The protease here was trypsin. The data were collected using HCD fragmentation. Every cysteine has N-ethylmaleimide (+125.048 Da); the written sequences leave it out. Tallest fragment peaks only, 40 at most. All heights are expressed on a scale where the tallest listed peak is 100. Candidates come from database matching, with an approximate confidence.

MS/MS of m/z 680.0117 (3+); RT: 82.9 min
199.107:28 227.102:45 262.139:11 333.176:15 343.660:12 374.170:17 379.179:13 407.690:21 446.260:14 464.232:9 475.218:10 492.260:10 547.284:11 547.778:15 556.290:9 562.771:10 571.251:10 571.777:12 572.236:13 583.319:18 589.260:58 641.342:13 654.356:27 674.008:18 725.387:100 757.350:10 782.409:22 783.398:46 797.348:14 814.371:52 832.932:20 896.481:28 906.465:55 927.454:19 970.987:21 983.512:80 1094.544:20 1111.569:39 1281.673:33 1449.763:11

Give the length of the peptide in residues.
The peptide has 19 residues.

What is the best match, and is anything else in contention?
PEFTNPAGLQSLEAHLADK
Probability correct: 99%

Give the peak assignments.
  199.107 a2
  227.102 b2
  262.139 y2
  333.176 y3
  374.170 b3
  446.260 y4
  475.218 b4
  492.260 y9++
  547.284 y10-H2O++
  547.778 y10-NH3++
  556.290 y10++
  571.251 b5-H2O
  572.236 b5-NH3
  583.319 y5
  589.260 b5
  641.342 y12++
  654.356 y6
  674.008 precursor-H2O+++
  725.387 y14++
  757.350 b7
  782.409 y15++
  783.398 y7
  797.348 b8-NH3
  814.371 b8
  832.932 y16++
  896.481 y8
  906.465 y17++
  927.454 b9
  970.987 y18++
  983.512 y9
  1094.544 y10-NH3
  1111.569 y10
  1281.673 y12
  1449.763 y14

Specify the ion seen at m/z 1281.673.
The signal at m/z 1281.673 is annotated y12: the last 12 residues (GLQSLEAHLADK), charge 1+.

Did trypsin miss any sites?
No missed sites.

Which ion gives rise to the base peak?
m/z 725.387 represents y14++, namely the last 14 residues (PAGLQSLEAHLADK), charge 2+.